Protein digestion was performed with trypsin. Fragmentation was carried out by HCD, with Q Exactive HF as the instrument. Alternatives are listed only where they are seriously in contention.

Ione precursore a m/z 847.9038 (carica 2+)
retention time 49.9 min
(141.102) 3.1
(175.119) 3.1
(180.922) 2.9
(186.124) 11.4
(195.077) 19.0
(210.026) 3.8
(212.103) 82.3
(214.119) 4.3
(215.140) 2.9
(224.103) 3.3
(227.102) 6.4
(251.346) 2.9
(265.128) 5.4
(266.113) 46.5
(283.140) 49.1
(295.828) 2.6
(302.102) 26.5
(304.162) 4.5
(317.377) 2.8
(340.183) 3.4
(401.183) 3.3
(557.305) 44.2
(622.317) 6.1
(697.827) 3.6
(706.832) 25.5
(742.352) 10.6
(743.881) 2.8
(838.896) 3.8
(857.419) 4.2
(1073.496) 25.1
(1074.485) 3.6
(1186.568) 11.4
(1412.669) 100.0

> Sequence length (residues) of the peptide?
It has 16 residues.

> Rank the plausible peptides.
* NPAPEISENGEPGVER [almost certain]

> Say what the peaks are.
{"175.12": "y1+", "195.08": "b2-NH3+", "212.10": "b2+", "227.10": "PE internal", "265.13": "b3-H2O+", "266.11": "b3-NH3+", "283.14": "b3+", "304.16": "y2+", "557.31": "y5+", "622.32": "b6+", "697.83": "y13-H2O++", "706.83": "y13++", "742.35": "y14++", "838.90": "parent-H2O++", "857.42": "y8+", "1073.50": "y10+", "1186.57": "y11+", "1412.67": "y13+"}

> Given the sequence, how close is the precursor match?
The calculated m/z is 847.9026, so the error is +1.4 ppm.

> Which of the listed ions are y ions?
y1, y2, y5, y8, y10, y11, y13 and y14.

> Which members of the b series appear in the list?
b2, b3 and b6.